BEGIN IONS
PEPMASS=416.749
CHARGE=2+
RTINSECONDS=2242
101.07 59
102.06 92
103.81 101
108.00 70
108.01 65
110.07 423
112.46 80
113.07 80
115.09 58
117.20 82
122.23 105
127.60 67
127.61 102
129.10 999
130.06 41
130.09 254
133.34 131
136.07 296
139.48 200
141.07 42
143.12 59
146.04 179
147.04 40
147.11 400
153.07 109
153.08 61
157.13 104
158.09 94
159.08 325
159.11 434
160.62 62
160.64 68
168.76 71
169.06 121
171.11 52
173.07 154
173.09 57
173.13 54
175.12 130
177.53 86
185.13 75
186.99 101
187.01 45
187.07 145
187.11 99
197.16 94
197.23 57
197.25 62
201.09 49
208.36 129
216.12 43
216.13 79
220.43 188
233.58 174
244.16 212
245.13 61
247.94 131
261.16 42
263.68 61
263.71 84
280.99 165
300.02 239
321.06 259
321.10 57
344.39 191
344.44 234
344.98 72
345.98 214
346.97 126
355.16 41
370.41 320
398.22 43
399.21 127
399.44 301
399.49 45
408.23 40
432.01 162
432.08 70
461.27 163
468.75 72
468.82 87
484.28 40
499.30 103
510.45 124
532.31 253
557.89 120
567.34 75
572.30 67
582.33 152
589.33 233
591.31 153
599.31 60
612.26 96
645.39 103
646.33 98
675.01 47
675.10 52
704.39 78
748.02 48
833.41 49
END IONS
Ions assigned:
y1-H2O: 129.10
y1: 147.11
y1-NH3: 130.09
b5: 589.33
y2: 244.16
y5: 591.31
y6: 704.39
b5-NH3: 572.30
precursor-NH3++: 408.23
Likeliest peptide: KILPDPK and a sodium ion in place of a proton (+21.982 Da), position not fixed by the fragments
Confidence: low
Measured neutral mass: 831.483 Da

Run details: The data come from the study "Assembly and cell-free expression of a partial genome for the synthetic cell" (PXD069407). Conditions of this sample: material: cell-free expression reaction (PURE system); time: 16 h at 37 °C; extract: tryptic digest. Digestion was done with trypsin. Acquisition was done on Q Exactive.